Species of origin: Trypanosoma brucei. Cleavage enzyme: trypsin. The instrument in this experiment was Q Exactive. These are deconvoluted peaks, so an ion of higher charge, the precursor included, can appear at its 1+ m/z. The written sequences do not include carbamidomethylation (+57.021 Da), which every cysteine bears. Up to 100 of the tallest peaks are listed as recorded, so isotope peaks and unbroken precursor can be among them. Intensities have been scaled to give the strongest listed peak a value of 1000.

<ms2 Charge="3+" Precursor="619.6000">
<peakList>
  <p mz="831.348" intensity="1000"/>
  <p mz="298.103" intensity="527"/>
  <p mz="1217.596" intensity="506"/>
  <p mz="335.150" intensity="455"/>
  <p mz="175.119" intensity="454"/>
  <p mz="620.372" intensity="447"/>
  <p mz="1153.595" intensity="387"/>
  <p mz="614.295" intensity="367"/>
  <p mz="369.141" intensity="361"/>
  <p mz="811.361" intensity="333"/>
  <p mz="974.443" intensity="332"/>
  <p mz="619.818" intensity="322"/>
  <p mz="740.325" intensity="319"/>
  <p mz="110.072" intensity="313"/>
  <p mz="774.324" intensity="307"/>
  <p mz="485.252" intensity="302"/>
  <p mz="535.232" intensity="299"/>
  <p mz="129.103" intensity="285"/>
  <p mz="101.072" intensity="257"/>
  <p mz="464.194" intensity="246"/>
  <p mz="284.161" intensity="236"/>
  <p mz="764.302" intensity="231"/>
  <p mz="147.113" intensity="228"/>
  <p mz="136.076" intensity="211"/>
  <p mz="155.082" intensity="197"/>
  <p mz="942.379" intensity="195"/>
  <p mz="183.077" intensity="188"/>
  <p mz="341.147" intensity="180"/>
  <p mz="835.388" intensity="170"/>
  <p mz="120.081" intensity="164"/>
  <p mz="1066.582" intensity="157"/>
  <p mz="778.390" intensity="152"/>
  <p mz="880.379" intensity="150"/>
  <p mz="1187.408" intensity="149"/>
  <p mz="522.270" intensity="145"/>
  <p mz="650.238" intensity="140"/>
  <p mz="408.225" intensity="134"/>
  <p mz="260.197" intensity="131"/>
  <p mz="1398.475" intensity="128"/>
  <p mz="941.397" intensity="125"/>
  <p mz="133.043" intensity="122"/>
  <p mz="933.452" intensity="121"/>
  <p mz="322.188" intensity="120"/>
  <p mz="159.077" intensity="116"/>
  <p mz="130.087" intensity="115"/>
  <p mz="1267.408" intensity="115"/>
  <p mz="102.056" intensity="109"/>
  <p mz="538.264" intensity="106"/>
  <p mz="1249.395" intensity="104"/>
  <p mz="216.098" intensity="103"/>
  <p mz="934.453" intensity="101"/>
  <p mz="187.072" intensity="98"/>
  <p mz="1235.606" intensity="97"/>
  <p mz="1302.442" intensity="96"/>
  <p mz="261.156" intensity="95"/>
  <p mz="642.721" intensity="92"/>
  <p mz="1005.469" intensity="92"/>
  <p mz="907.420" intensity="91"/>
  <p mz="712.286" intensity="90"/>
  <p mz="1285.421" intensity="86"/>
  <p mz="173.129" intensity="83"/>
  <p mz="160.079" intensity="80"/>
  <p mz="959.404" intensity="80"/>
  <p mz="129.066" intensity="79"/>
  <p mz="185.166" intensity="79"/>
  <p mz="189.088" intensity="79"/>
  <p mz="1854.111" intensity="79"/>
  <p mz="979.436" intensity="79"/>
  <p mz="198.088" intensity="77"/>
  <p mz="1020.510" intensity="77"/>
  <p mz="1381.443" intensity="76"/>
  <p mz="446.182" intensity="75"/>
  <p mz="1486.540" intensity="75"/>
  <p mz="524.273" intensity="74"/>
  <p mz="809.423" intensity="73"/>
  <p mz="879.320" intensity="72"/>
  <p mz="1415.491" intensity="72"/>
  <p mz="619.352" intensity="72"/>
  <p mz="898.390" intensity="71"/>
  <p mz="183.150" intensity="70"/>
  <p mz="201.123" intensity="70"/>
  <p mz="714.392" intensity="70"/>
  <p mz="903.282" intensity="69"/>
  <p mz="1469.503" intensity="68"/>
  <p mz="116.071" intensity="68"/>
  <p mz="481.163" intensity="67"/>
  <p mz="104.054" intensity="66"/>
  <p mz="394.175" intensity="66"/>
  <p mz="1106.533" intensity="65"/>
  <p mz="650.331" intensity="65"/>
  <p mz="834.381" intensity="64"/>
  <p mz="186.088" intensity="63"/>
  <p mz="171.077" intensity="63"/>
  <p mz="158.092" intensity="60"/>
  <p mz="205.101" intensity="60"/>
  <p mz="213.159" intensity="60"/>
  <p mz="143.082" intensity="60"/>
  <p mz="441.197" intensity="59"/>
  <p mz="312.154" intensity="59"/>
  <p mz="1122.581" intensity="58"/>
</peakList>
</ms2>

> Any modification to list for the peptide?
No, there is none to report.

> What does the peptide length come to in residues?
16 residues.

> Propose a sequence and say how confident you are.
VTEHASDASQGCEYFR, probability 0.99

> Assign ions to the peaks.
y1 = 175.119; y2 = 322.188; y3 = 485.252; y4 = 614.295; y5 = 774.324; y6 = 831.348; y7 = 959.404; b2 = 201.123; b5 = 538.264; b7 = 740.325; b8 = 811.361; b9 = 898.390; y1-NH3 = 158.092; y7-H2O = 941.397; y7-NH3 = 942.379; b3-H2O = 312.154; b9-H2O = 880.379; a2 = 173.129; imm Q = 101.072; imm E = 102.056; imm H = 110.072; imm F = 120.081; imm C(cam) = 133.043; imm Y = 136.076